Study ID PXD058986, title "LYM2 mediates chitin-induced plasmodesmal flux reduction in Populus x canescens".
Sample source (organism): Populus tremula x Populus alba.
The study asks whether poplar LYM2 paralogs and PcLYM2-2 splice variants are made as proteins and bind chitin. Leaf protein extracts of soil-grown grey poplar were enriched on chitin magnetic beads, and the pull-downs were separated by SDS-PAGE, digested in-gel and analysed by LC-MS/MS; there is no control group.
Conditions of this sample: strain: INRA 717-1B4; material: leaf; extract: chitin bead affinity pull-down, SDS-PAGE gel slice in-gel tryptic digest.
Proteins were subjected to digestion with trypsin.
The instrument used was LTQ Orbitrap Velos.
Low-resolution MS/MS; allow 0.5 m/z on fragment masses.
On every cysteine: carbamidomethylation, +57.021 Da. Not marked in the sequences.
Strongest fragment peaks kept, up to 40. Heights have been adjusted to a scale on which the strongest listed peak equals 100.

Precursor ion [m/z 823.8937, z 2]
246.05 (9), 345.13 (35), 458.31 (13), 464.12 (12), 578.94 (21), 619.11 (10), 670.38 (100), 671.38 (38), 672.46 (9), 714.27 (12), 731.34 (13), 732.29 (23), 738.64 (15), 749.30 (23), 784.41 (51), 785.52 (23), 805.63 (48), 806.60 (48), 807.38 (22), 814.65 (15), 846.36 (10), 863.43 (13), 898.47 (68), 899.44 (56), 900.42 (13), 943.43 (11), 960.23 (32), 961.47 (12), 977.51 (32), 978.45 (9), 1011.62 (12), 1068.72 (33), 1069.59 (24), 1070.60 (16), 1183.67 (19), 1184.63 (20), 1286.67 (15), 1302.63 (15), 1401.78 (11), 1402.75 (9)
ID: SN(+0.98)NFDGLNNPDIVAR
Posterior probability: 55%
Not ruled out: SNN(+0.98)FDGLNNPDIVAR (confidence 40%)
Observed mass: 1645.773 Da
Fragment annotation under the best match: y2 at 246.05; y3 at 345.13; y4 at 458.31; b4 at 464.12; b6-NH3 at 619.11; y6 at 670.38; y6 M+1 at 671.38; b7-H2O at 731.34; b7-NH3 at 732.29; b7 at 749.30; y7 at 784.41; y7 M+1 at 785.52; p-H2O^2 at 814.65; b8-NH3 at 846.36; b8 at 863.43; y8 at 898.47; b9 at 977.51; b9 M+1 at 978.45; y9 at 1011.62; y10 at 1068.72; y10 M+1 at 1069.59; y11 at 1183.67; b12 at 1302.63; b13 at 1401.78; b13 M+1 at 1402.75